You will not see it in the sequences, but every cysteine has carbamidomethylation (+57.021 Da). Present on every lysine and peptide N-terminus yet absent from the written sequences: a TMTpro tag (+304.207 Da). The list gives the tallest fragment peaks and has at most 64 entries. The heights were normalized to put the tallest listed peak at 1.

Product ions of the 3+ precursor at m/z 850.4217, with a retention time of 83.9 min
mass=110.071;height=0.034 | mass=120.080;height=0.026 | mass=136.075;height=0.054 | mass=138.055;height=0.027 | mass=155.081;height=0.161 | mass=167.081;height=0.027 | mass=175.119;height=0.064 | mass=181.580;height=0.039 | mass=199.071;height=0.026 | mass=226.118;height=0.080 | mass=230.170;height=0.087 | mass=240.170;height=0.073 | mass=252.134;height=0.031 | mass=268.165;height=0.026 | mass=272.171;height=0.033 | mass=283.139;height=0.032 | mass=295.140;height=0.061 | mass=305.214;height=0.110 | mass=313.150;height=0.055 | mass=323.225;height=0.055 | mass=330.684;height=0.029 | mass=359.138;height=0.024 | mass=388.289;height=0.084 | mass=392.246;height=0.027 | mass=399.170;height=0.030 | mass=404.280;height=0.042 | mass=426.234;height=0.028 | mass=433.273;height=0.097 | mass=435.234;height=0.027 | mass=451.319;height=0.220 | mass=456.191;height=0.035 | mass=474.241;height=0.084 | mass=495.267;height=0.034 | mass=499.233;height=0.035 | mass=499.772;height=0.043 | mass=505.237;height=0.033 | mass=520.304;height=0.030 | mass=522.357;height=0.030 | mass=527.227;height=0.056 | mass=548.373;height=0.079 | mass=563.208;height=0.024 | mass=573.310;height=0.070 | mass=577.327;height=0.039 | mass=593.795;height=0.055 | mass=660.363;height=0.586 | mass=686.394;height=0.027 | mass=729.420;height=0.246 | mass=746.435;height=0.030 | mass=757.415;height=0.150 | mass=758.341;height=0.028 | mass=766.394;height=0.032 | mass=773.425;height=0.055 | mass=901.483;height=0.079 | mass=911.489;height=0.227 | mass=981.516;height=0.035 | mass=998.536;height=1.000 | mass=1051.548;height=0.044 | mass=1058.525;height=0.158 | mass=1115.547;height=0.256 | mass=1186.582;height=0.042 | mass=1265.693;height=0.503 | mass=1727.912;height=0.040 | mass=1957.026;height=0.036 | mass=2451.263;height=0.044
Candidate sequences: {"QSGT[+79.9663]PPGM[+15.9949]GAPGIPGASIVGGAGGR": "99%"}
Explained intensity: 72% | Bonds covered: 12 of 24 | Protein match: RAB11-binding protein RELCH (Relch, Q148V7) | Protein positions: 140-164 | Species: Mus musculus | Neutral mass: 2548.243 Da | Order not fixed by the main ion series: P5-A10, P11-I13, G15-A16, G20-G24
Explained peaks:
mass=110.071;height=0.034 unknown | mass=120.080;height=0.026 unknown | mass=136.075;height=0.054 unknown | mass=138.055;height=0.027 unknown | mass=155.081;height=0.161 int(PG) | mass=167.081;height=0.027 unknown | mass=175.119;height=0.064 y(1) | mass=181.580;height=0.039 unknown | mass=199.071;height=0.026 unknown | mass=226.118;height=0.080 int(GAP) | mass=230.170;height=0.087 unknown | mass=240.170;height=0.073 unknown | mass=252.134;height=0.031 int(PPG) | mass=268.165;height=0.026 int(PGI) | mass=272.171;height=0.033 unknown | mass=283.139;height=0.032 int(GAPG) | mass=295.140;height=0.061 unknown | mass=305.214;height=0.110 intact tag | mass=313.150;height=0.055 int(PGAS) | mass=323.225;height=0.055 unknown | mass=330.684;height=0.029 unknown | mass=359.138;height=0.024 int(PGM[+15.9949]G) | mass=388.289;height=0.084 unknown | mass=392.246;height=0.027 unknown | mass=399.170;height=0.030 int(PPGM[+15.9949]) | mass=404.280;height=0.042 unknown | mass=426.234;height=0.028 int(PGASI) | mass=433.273;height=0.097 b(1) | mass=435.234;height=0.027 unknown | mass=451.319;height=0.220 unknown | mass=456.191;height=0.035 int(PPGM[+15.9949]G) | mass=474.241;height=0.084 y(6) | mass=495.267;height=0.034 unknown | mass=499.233;height=0.035 unknown | mass=499.772;height=0.043 y(12)++ | mass=505.237;height=0.033 unknown | mass=520.304;height=0.030 b(2) | mass=522.357;height=0.030 unknown | mass=527.227;height=0.056 int(PPGM[+15.9949]GA) | mass=548.373;height=0.079 unknown | mass=563.208;height=0.024 unknown | mass=573.310;height=0.070 y(7) | mass=577.327;height=0.039 b(3) | mass=593.795;height=0.055 unknown | mass=660.363;height=0.586 b(4)-H3PO4 | mass=686.394;height=0.027 y(8) | mass=729.420;height=0.246 unknown | mass=746.435;height=0.030 unknown | mass=757.415;height=0.150 b(5)-H3PO4 | mass=758.341;height=0.028 b(4) | mass=766.394;height=0.032 unknown | mass=773.425;height=0.055 y(9) | mass=901.483;height=0.079 y(11) | mass=911.489;height=0.227 b(7)-H3PO4 | mass=981.516;height=0.035 y(12)-NH3 | mass=998.536;height=1.000 y(12) | mass=1051.548;height=0.044 unknown | mass=1058.525;height=0.158 b(8)-H3PO4 | mass=1115.547;height=0.256 b(9)-H3PO4 | mass=1186.582;height=0.042 b(10)-H3PO4 | mass=1265.693;height=0.503 y(15) | mass=1727.912;height=0.040 y(21)-CH4SO | mass=1957.026;height=0.036 unknown | mass=2451.263;height=0.044 unknown

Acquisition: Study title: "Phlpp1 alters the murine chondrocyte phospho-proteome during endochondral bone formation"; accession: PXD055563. Organism(s): Mus musculus. Protein digestion was performed with trypsin. MS/MS acquired on Orbitrap Fusion Lumos.